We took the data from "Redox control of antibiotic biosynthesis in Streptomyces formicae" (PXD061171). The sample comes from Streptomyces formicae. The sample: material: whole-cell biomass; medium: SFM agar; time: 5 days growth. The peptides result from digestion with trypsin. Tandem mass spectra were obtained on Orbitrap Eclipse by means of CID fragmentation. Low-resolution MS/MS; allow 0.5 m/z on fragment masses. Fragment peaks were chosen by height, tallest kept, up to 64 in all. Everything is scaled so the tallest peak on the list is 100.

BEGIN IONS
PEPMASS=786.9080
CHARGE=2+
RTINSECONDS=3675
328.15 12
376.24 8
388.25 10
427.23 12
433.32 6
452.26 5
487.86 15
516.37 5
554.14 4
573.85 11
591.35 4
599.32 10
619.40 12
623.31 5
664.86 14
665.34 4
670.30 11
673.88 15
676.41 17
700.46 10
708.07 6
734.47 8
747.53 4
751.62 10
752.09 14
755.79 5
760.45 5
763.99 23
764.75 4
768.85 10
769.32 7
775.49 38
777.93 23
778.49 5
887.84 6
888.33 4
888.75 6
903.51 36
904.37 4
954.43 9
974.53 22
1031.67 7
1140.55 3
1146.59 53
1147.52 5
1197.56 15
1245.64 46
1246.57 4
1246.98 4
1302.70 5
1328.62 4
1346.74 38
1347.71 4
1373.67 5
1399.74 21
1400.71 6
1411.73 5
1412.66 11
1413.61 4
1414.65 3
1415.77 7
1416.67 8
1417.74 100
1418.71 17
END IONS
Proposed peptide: [TMTpro]-AGWGVQAGDVTAH - 99%
Theoretical neutral mass: 1571.8017 Da; Precursor mass error: -0.2 ppm; Source protein: Putative secreted alkaline phosphatase (KY5_0421, A0A291Q135); Residues: 46-58; Precursor neutral mass: 1571.801 Da; Peptide ends: one end was not made by the enzyme
Peaks accounted for: y3 +TAH = 328.15 | y4 +V = 427.23 | y6 +GD = 599.32 | y7 +A = 670.30 | y10 +GVQ = 954.43 | y11 +W = 1140.55 | y12 +G = 1197.56 | b1 +[TMTpro]-A = 376.24 | b2 +G = 433.32 | b3 +W = 619.40 | b4 +G = 676.41 | b5 +V = 775.49 | b6 +Q = 903.51 | b7 +A = 974.53 | b8 +G = 1031.67 | b9 +D = 1146.59 | b10 +V = 1245.64 | b11 +T = 1346.74 | b12 +A = 1417.74 | b11-18 = 1328.62 | b12-18 = 1399.74 | a3 = 591.35 | a5 = 747.53 | prec-18(2+) = 777.93 | b6 isotope = 904.37 | b9 isotope = 1147.52 | b10 isotope = 1246.57 | b11 isotope = 1347.71 | b12 isotope = 1418.71